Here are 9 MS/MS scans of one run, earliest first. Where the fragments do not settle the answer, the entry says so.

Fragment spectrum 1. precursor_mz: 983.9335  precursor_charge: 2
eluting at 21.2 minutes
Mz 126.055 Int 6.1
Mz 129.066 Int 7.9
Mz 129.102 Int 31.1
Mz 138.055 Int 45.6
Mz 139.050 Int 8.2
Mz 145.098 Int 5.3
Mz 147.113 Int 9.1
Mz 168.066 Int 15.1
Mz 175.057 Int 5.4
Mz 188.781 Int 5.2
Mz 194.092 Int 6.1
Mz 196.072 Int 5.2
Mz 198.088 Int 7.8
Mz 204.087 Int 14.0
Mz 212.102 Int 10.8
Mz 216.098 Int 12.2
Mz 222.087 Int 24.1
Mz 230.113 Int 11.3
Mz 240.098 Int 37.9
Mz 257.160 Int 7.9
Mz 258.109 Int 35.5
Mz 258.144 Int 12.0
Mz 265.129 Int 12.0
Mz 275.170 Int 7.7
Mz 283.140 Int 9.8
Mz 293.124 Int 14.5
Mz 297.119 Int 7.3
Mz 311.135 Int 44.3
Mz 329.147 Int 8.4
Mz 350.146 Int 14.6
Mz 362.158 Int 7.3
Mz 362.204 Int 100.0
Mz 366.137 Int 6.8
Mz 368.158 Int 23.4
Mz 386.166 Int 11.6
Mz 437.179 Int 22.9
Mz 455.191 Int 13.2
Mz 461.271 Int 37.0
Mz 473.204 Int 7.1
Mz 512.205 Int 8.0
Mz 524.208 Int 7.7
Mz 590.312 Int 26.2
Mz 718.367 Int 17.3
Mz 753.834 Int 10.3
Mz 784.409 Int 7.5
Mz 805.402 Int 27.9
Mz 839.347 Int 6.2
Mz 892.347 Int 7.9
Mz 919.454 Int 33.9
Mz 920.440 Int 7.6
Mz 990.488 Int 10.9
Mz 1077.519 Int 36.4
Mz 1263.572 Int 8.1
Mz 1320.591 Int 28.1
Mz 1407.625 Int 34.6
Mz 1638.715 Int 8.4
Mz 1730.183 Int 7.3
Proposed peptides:
* [+42.0106]-GGTAGSSSGGESANSGAEVSQK, 0.80
Matched peaks:
362.204,y3
311.135,b4-H2O
240.098,b3-H2O
461.271,y4
1077.519,y11
258.109,b3
1407.625,y15
919.454,y9
129.102,y1-H2O
1320.591,y14
805.402,y8
590.312,y5
368.158,b5-H2O
718.367,y7
455.191,b6-H2O
216.098,SQ internal
258.144,y2-NH3
386.166,b5
230.113,a3
990.488,y10
147.113,y1
1638.715,y18
329.147,b4
139.050,b2-H2O
1263.572,y13
257.160,y2-H2O
129.066,a2
198.088,SQ-H2O internal
275.170,y2
473.204,b6

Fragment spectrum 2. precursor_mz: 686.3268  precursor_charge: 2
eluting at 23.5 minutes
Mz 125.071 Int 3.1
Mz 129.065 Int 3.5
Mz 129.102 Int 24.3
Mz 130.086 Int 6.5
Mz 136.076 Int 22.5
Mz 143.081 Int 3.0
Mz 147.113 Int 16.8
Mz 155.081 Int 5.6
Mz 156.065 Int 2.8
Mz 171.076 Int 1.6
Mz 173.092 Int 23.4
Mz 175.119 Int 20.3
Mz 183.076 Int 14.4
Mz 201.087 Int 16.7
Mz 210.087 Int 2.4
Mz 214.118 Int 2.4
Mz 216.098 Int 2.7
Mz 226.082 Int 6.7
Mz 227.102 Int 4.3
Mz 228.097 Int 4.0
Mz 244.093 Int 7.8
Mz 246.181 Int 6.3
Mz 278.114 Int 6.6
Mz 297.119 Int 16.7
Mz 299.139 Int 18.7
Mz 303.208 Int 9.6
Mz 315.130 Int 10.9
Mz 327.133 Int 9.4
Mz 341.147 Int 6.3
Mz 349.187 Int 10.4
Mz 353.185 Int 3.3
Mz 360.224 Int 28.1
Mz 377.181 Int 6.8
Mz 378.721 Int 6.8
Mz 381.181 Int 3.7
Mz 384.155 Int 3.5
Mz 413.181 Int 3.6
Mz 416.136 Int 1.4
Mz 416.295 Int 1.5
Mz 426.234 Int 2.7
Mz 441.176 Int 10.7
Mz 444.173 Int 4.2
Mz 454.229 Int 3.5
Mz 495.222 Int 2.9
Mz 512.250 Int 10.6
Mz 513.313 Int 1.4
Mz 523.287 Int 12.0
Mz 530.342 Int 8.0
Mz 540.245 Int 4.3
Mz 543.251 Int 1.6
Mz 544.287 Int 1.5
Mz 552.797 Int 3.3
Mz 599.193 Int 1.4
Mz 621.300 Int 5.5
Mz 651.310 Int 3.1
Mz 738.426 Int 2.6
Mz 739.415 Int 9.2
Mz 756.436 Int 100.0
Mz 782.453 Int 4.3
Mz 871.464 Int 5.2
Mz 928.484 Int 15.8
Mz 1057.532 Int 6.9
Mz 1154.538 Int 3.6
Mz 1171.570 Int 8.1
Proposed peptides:
* [+26.0157]-SSNEGDPENIKR, 0.85
Matched peaks:
756.436,y6
173.092,a2
175.119,y1
297.119,b3-H2O
201.087,b2
928.484,y8
183.076,b2-H2O
315.130,b3
739.415,y6-NH3
1171.570,y10
530.342,y4
244.093,NE internal
1057.532,y9
378.721,y6^2
226.082,NE-H2O internal
341.147,PEN internal
871.464,y7
227.102,PE internal
444.173,b4
1154.538,y10-NH3
454.229,PENI internal
216.098,NE-CO internal
738.426,y6-H2O
416.295,y3
513.313,y4-NH3
599.193,b6-NH3

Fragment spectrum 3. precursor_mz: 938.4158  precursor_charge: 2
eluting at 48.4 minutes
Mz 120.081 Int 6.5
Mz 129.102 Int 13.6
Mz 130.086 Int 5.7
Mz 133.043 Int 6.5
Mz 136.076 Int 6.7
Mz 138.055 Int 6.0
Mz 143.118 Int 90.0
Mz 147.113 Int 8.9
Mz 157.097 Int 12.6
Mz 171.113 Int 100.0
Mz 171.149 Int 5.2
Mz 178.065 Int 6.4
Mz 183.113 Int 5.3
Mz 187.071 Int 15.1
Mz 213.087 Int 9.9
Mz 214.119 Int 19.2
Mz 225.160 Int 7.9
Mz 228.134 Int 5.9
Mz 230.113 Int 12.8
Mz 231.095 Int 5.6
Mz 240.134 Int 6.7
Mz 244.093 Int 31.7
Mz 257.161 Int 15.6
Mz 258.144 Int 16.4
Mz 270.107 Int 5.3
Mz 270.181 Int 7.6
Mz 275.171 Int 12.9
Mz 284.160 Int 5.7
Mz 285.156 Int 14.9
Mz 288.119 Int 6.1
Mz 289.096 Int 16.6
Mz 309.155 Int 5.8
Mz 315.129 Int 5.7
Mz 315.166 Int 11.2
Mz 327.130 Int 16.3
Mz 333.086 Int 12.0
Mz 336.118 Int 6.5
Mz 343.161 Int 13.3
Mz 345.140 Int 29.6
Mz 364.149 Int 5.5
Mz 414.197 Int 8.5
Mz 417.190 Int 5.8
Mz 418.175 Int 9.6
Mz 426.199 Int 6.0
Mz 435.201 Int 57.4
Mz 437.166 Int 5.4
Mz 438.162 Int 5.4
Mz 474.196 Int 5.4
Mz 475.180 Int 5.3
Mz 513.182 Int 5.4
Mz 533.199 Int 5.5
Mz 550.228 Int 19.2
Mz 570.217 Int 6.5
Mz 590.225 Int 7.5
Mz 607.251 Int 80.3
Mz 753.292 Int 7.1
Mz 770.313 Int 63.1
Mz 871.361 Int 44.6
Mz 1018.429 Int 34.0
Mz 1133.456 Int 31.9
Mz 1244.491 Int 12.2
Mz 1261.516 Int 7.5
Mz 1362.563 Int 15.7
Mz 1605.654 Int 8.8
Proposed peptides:
* AVVGGETQDFTYGDC[+57.0215]QK picked at isotope +1, 0.99
Matched peaks:
171.113,b2
143.118,a2
607.251,y5
770.313,y6
435.201,y3
871.361,y7
1018.429,y8
1133.456,y9
244.093,QD internal
345.140,TQD internal
214.119,VGG internal
550.228,y4
289.096,C[+57.0215]Q internal
258.144,y2-NH3
327.130,TQD-H2O internal
1362.563,y11
257.161,y2-H2O
187.071,GE internal
129.102,y1-H2O
343.161,VGGE internal
275.171,y2
230.113,TQ internal
157.097,VG internal
1244.491,y10-NH3
333.086,GDC[+57.0215] internal
213.087,ET-H2O internal
418.175,y3-NH3
147.113,y1
1605.654,y14
270.181,b3
590.225,y5-NH3
1261.516,y10
753.292,y6-NH3
136.076,imm Y
133.043,imm C(cam)
336.118,YGD internal
120.081,imm F
288.119,GET internal
417.190,y3-H2O
130.086,y1-NH3
231.095,ET internal
533.199,y4-NH3
364.149,DFT internal
437.166,TYGD internal
270.107,GET-H2O internal

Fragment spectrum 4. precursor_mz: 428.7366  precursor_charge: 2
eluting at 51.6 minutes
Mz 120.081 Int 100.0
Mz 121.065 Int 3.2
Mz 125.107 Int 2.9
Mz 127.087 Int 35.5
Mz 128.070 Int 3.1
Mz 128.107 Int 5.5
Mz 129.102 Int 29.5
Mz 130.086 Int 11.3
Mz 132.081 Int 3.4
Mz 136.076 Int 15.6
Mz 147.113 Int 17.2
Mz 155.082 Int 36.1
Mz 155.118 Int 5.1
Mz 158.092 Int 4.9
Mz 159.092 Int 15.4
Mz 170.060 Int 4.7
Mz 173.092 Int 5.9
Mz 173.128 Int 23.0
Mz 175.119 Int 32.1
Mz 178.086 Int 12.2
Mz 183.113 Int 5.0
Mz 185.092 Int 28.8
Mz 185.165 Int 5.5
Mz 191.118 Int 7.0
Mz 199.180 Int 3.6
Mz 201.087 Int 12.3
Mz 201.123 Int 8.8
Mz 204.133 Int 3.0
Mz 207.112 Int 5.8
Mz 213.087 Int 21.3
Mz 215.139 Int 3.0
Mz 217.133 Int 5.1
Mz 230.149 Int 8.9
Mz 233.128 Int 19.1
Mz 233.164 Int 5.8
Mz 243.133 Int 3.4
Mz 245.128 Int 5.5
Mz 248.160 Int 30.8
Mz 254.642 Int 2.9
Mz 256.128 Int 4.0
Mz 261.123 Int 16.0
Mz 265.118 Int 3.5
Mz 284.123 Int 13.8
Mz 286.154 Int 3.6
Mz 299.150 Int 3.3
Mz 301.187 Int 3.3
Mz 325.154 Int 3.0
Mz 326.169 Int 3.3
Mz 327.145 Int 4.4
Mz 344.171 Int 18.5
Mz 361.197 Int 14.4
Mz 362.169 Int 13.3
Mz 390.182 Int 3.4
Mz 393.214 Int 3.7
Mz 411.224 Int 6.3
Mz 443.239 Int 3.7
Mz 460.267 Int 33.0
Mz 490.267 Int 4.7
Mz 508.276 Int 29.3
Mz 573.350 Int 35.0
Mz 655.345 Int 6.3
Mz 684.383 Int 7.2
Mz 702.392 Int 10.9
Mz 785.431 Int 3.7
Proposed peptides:
* LSFPYTK picked at isotope +1, 0.99
Matched peaks:
120.081,imm F
248.160,y2
129.102,y1-H2O
508.276,y4
173.128,a2
147.113,y1
136.076,imm Y
362.169,PYT internal
130.086,y1-NH3
230.149,y2-H2O
201.123,b2
411.224,y3
655.345,y5
183.113,b2-H2O
490.267,y4-H2O
393.214,y3-H2O
254.642,y4^2

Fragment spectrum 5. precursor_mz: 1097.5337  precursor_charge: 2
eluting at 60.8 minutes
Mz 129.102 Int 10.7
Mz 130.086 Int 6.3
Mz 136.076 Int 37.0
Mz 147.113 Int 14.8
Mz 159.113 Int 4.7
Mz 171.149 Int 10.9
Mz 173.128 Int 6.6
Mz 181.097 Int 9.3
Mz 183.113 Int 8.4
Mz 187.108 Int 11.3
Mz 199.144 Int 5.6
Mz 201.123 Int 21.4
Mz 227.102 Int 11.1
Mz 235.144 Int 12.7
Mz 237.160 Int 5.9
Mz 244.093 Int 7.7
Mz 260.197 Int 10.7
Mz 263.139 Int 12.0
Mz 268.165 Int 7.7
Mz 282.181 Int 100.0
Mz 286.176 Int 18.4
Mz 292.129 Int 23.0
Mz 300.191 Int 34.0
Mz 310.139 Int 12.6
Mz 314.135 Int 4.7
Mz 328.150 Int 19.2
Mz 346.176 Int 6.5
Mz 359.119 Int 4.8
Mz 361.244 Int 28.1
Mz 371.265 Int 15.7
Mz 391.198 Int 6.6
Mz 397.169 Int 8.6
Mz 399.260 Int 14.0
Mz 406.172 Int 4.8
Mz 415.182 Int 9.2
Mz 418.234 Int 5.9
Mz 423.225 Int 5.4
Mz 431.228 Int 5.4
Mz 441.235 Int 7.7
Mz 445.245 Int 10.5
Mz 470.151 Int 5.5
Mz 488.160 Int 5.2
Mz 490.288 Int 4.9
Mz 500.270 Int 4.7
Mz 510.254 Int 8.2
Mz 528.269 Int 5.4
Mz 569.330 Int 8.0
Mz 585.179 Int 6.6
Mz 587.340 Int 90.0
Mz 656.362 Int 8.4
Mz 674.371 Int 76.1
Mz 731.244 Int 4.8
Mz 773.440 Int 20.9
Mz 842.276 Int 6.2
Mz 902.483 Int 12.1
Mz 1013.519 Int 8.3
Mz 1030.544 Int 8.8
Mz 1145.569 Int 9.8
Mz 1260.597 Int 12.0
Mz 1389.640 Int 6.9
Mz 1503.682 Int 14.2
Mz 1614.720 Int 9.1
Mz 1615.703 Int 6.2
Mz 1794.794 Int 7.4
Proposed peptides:
* LSVVYQNEDDQEVSPETLK picked at isotope +1, 0.99
Matched peaks:
282.181,b3-H2O
587.340,y5
674.371,y6
136.076,imm Y
300.191,b3
361.244,y3
292.129,YQ internal
201.123,b2
773.440,y7
328.150,PET internal
286.176,SVV internal
371.265,a4
147.113,y1
1503.682,y13
399.260,b4
235.144,VY-CO internal
310.139,PET-H2O internal
902.483,y8
1260.597,y11
263.139,VY internal
187.108,SV internal
227.102,PE internal
171.149,VV-CO internal
260.197,y2
129.102,y1-H2O
1145.569,y10
415.182,SPET internal
1614.720,y14-NH3
1030.544,y9
656.362,y6-H2O
183.113,b2-H2O
1013.519,y9-NH3
569.330,y5-H2O
244.093,NE internal
268.165,SVV-H2O internal
441.235,PETL internal
1794.794,y15
1389.640,y12
391.198,VYQ internal
173.128,a2
130.086,y1-NH3
199.144,VV internal
488.160,EDDQ internal
490.288,y4
406.172,YQN internal
359.119,NED internal
314.135,SPE internal
159.113,SV-CO internal

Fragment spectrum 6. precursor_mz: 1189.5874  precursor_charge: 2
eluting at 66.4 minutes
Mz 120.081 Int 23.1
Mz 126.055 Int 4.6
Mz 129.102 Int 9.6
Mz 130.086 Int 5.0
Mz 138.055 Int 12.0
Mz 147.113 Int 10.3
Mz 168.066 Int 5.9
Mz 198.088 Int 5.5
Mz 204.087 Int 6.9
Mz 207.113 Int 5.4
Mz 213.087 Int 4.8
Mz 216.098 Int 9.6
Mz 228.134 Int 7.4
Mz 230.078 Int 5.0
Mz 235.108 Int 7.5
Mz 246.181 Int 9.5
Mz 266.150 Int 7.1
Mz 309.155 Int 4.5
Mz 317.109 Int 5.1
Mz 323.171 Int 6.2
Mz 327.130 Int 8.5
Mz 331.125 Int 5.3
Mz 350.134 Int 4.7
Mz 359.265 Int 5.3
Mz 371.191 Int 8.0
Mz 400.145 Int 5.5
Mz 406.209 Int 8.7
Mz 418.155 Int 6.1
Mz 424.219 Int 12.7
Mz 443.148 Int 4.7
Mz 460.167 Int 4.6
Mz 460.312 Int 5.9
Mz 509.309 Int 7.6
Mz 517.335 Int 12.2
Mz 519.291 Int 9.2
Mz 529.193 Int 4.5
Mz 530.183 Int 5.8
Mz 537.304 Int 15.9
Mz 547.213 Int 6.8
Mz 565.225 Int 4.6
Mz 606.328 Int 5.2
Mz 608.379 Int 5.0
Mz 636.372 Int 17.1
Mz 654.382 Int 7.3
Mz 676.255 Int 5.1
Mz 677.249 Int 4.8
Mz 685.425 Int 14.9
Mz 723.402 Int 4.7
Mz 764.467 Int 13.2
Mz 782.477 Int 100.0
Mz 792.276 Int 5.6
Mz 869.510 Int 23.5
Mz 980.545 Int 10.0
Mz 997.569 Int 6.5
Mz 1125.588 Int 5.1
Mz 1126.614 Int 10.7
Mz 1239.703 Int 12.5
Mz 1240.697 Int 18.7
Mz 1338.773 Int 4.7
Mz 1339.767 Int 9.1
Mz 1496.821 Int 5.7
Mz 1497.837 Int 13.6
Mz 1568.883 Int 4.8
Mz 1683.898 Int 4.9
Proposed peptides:
* FSDNTEDAGTVLEQSPPAGTIVK picked at isotope +2, 0.99
Matched peaks:
782.477,y8
869.510,y9
120.081,imm F
1240.697,y12 M+1
537.304,PPAGTI internal
685.425,y7
1497.837,y15 M+1
764.467,y8-H2O
424.219,PPAGT internal
1239.703,y12
517.335,y5
1126.614,y11
147.113,y1
980.545,y10-NH3
216.098,NT internal
129.102,y1-H2O
246.181,y2
1339.767,y13 M+1
371.191,LEQ internal
235.108,b2
266.150,PPA internal
547.213,b5-H2O
997.569,y10
323.171,PPAG internal
418.155,SDNT internal
460.312,y4
1496.821,y15
792.276,b7-NH3
198.088,NT-H2O internal
207.113,a2
359.265,y3
331.125,DNT internal
317.109,SDN internal
676.255,b6-H2O
230.078,DN internal
130.086,y1-NH3
677.249,b6-NH3
1338.773,y13
350.134,b3
460.167,DNTE internal
565.225,b5

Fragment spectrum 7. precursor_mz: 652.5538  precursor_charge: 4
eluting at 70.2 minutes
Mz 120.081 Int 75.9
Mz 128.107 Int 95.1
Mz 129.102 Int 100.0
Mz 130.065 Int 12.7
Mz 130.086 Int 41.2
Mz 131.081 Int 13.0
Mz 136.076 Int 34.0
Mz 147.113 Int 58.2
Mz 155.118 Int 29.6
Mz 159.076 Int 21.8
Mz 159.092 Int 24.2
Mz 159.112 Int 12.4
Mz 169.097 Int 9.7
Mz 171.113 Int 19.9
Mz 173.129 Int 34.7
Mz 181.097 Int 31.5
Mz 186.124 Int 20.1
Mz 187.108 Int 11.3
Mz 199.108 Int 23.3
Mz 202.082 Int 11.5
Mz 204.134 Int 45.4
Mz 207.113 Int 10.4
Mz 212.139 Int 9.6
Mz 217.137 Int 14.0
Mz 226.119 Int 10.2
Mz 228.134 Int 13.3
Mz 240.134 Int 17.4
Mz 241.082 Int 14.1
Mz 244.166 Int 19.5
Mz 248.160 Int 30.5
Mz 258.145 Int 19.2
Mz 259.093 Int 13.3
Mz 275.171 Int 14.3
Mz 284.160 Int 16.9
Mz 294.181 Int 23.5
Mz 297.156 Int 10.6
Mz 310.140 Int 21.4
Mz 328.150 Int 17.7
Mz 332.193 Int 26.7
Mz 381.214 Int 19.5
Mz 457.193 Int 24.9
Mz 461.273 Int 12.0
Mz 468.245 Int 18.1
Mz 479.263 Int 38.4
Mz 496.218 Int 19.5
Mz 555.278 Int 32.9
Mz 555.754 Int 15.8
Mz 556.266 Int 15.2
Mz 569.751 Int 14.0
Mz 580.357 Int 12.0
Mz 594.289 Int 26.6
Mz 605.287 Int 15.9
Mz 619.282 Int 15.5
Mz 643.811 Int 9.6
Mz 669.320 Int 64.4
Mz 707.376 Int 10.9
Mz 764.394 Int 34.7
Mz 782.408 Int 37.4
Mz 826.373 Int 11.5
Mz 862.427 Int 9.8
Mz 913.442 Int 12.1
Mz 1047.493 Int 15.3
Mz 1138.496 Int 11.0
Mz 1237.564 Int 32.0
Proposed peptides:
* ADKYFDHNFVPTEEMLNSSSFK picked at isotope +1, 0.99
Matched peaks:
129.102,y1-H2O
120.081,imm F
669.320,y6
147.113,y1
130.086,y1-NH3
782.408,y7
764.394,y7-H2O
136.076,imm Y
555.278,y5
1237.564,b10
457.193,PTEE internal
294.181,y2
159.076,a2
310.140,PTE-H2O internal
381.214,y3
496.218,b8^2
468.245,y4
328.150,PTE internal
619.282,b10^2
569.751,b9^2
913.442,y8
1138.496,b9
297.156,b3-H2O

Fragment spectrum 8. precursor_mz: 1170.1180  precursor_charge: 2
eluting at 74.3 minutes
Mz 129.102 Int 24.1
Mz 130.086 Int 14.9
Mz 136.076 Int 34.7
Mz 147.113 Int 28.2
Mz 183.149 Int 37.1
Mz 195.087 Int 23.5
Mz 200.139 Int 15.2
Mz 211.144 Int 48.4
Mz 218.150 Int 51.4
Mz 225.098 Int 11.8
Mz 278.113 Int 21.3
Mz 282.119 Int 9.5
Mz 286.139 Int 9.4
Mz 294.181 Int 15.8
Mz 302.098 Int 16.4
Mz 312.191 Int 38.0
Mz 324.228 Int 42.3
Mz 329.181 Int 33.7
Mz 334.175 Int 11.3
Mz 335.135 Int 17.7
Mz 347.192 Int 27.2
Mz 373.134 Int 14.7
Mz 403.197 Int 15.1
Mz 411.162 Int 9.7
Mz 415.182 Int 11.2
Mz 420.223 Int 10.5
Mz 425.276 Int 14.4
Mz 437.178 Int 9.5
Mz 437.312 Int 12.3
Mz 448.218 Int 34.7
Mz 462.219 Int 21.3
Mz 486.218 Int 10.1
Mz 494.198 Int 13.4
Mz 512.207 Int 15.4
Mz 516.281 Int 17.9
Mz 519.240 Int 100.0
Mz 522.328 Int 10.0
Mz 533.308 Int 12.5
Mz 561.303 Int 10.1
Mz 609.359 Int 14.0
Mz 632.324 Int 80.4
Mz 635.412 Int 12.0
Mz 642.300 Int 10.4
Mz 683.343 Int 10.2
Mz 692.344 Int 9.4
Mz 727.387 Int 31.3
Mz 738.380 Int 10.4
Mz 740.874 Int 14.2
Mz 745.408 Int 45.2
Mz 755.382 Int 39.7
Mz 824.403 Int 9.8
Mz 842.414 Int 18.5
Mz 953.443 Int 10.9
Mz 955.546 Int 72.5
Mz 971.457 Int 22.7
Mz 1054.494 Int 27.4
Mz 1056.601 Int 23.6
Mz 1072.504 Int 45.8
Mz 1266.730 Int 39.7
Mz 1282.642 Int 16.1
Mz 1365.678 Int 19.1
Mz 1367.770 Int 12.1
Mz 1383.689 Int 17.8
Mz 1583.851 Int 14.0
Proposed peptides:
* LGYNIGHSETPITPIIIGDEAK picked at isotope +1, 0.99
Matched peaks:
519.240,y5
632.324,y6
955.546,y9
218.150,y2
211.144,PI internal
1072.504,b10
745.408,y7
324.228,PII internal
755.382,b7
1266.730,y12
312.191,TPI internal
183.149,PI-CO internal
136.076,imm Y
448.218,b4
329.181,y3-H2O
727.387,a7
147.113,y1
1054.494,b10-H2O
347.192,y3
129.102,y1-H2O
1056.601,y10
195.087,GH internal
971.457,b9
278.113,YN internal
462.219,y4
1365.678,b13-H2O
842.414,b8
1383.689,b13
335.135,GYN internal
302.098,GDE internal
1282.642,b12
294.181,TPI-H2O internal
200.139,y2-H2O
130.086,y1-NH3
373.134,GDEA internal
425.276,ITPI internal
740.874,b14^2
609.359,PIIIGD internal
1583.851,y15
533.308,a5
437.312,PIII internal
1367.770,y13
635.412,PITPII internal
225.098,HS internal
334.175,b3
415.182,SETP internal
953.443,b9-H2O
420.223,a4
683.343,b13-H2O^2
561.303,b5
522.328,PITPI internal
824.403,b8-H2O
411.162,GHSE internal
282.119,GHS internal
286.139,IGD internal
692.344,b13^2

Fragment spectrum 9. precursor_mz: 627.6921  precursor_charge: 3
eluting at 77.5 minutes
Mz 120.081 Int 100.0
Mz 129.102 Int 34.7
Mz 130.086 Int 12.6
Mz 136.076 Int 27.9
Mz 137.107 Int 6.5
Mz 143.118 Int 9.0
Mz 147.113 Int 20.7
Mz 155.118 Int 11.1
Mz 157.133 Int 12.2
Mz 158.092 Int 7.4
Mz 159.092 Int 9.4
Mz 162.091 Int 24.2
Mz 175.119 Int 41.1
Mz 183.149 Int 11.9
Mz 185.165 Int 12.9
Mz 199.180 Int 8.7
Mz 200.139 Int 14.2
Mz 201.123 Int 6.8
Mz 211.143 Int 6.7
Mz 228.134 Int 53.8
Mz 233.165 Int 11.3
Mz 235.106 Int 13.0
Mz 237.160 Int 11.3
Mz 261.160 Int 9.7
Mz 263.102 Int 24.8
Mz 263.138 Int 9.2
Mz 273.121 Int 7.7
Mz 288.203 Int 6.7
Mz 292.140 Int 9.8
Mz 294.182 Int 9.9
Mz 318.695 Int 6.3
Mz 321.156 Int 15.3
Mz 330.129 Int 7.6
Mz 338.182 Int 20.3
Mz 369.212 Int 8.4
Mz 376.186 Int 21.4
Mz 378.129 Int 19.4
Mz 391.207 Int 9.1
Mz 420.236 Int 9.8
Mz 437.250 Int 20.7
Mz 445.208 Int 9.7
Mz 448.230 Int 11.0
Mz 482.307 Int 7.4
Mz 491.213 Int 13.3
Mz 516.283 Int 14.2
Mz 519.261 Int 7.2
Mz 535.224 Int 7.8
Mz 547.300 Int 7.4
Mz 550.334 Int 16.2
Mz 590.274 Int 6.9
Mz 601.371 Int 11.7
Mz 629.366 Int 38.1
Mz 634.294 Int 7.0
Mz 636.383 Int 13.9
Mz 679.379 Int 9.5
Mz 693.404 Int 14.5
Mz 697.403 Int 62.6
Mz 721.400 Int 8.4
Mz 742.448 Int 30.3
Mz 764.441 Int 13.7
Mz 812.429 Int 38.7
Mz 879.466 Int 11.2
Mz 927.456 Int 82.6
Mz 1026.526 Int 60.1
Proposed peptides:
* [+26.0157]-VKDFLIIFDAGPGHVVK, 0.90
Matched peaks:
120.081,imm F
1026.526,y10
629.366,b5
129.102,y1-H2O
742.448,b6
376.186,DFL internal
147.113,y1
693.404,y7
516.283,b4
636.383,y6
764.441,y8
130.086,y1-NH3
601.371,a5
237.160,b2-NH3
879.466,y9
292.140,PGH internal
391.207,PGHV internal
369.212,b3
482.307,y4
318.695,y6^2

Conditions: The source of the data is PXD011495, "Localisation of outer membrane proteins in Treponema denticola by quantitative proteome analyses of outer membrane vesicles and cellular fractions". Organism of origin: Treponema denticola ATCC 35405. Conditions of this sample: strain: ATCC 35405. Digest: trypsin. Instrument used: Q Exactive.